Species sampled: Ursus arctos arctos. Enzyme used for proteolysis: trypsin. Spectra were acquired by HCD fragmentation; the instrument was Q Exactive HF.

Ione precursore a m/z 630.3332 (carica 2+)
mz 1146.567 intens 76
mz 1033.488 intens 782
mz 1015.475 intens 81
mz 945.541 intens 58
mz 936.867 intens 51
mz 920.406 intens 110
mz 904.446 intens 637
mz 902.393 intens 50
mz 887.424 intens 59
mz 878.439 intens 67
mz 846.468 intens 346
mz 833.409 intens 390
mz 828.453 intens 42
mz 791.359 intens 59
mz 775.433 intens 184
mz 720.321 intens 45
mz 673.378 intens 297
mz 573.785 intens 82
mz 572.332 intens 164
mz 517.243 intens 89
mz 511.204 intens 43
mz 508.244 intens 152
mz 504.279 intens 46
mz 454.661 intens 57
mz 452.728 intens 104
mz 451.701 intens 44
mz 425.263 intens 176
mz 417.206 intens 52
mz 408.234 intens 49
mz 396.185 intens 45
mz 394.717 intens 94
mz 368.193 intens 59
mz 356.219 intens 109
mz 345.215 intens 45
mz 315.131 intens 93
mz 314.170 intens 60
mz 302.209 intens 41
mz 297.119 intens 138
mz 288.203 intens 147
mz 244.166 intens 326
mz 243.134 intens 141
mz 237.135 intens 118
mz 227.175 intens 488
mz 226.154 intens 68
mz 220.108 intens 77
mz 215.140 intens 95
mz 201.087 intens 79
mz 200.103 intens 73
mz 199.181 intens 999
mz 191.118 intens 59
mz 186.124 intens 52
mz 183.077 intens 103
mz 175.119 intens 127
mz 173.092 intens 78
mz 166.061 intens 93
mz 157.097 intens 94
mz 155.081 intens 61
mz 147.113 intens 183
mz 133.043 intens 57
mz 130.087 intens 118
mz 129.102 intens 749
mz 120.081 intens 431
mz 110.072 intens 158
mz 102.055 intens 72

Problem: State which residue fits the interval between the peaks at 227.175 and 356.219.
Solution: The separation is 129.044, consistent with glutamate (E) at residue mass 129.043.

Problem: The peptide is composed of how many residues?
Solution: Residues: 10.

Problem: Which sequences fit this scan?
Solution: LLEAC(cam)TFHRL
Posterior probability: 99%
Other candidates: none

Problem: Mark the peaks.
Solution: {"immonium E": 102.06, "immonium H": 110.07, "immonium F": 120.08, "immonium C(cam)": 133.04, "EA-CO internal": 173.09, "EA-H2O internal": 183.08, "a2": 199.18, "EA internal": 201.09, "LE-CO internal": 215.14, "b2": 227.18, "LE internal": 243.13, "y2": 288.20, "LEA internal": 314.17, "b3": 356.22, "y3-NH3": 408.23, "y6 2+": 417.21, "y3": 425.26, "y7 2+": 452.73, "y8-H2O 2+": 508.24, "y8 2+": 517.24, "y4": 572.33, "y9 2+": 573.79, "y5": 673.38, "y6": 833.41, "y7-NH3": 887.42, "y7": 904.45, "y8-H2O": 1015.48, "y8": 1033.49, "y9": 1146.57}